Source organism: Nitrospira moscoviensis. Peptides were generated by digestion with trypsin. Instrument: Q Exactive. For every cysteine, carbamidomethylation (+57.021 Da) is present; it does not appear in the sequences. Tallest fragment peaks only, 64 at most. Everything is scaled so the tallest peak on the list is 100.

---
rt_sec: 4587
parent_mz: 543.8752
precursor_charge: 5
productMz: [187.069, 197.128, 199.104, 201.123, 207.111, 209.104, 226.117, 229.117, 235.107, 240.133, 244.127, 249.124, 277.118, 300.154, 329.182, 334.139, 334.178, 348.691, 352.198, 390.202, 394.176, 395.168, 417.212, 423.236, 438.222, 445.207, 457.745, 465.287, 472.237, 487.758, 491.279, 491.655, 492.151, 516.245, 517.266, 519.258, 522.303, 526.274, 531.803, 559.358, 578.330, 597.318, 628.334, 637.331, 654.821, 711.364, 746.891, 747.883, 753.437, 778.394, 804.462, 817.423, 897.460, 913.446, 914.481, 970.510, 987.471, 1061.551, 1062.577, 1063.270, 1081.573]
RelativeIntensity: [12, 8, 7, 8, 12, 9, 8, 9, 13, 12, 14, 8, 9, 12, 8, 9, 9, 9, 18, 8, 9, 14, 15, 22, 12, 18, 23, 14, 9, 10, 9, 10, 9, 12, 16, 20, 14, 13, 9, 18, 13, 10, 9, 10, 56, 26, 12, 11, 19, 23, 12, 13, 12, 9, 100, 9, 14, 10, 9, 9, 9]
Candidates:
1. EGLYAVEKDFAALDAAHPTGHVTFR, firm
PTMs: none
Elemental formula: C123H183N33O37
Backbone bonds with an ion: 12 of 24
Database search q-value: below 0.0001
Neutral mass: 2714.340 Da
Stretches of unproven order: E1-G2, Y4-K8, D9-A11, T19-H21, T23-R25
Annotation:
* 423.236 = y3 +TFR
* 522.303 = y4 +V
* 817.423 = y7 +TGH
* 914.481 = y8 +P
* 457.745 = y8++
* 526.274 = y9++ +H
* 597.318 = y11++ +AA
* 654.821 = y12++ +D
* 711.364 = y13++ +L
* 746.891 = y14++ +A
* 913.446 = y17++ +DFA
* 187.069 = b2 +EG
* 300.154 = b3 +L
* 897.460 = y8-NH3
* 517.266 = y9-H2O++
* 445.207 = b4-H2O
* 516.245 = b5-H2O
* 987.471 = b9-H2O
* 201.123 = VT internal
* 207.111 = YA-CO internal
* 209.104 = AH internal
* 229.117 = VE internal
* 235.107 = YA internal
* 244.127 = KD internal
* 249.124 = TF internal
* 334.139 = DFA internal
* 395.168 = DAAH internal
* 472.237 = VEKD internal
Likely co-fragmented peptide: LTHIPEIVEYNIGHSIIAR (4+), giving b3 352.198, y5 559.358, y7 753.437, b7 804.462